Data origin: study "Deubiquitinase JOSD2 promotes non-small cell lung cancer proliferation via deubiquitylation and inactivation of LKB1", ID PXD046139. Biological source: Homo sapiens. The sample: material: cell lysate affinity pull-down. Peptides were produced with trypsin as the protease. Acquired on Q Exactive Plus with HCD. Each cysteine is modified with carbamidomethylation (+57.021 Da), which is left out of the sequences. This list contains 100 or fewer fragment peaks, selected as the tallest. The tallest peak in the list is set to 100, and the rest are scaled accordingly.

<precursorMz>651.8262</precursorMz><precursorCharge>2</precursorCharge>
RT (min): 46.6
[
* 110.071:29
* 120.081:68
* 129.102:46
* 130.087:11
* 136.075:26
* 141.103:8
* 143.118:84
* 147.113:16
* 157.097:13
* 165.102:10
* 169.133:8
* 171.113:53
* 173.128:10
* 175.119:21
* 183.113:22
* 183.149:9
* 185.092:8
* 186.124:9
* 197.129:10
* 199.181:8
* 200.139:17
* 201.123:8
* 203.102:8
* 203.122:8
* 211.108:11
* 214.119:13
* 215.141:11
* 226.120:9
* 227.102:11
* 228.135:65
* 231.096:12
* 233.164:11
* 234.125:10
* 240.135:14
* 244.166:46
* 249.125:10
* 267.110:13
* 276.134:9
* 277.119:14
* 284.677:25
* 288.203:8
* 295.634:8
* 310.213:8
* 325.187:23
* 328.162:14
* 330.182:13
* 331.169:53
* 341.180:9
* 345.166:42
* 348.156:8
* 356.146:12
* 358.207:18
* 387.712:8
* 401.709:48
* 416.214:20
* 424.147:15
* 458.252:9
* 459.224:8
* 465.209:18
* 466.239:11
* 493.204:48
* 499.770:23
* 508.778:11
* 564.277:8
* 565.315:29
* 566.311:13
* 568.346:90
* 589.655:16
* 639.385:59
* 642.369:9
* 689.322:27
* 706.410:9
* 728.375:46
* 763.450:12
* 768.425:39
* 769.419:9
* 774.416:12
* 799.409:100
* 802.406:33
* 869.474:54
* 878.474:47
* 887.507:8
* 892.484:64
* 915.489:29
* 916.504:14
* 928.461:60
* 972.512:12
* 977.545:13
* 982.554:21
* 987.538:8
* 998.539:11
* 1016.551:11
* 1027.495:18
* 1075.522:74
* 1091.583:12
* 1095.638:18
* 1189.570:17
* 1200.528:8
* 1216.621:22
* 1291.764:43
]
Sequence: LNFEAYVQYR (prob. 0.99)
PTMs: none
Precursor error: -2.0 ppm
Matched intensity: 24%
Bond coverage: 8 of 9
Observed mass: 1301.638 Da
Fragment matches: y1 +R at 175.119, y3 +QY at 466.239, y4 +V at 565.315, y5 +Y at 728.375, y6 +A at 799.409, y7 +E at 928.461, y8 +F at 1075.522, y9 +N at 1189.570, b2 +LN at 228.135, b2-NH3 at 211.108, a2 at 200.139, internal FEA at 348.156, F immonium at 120.081, Y immonium at 136.075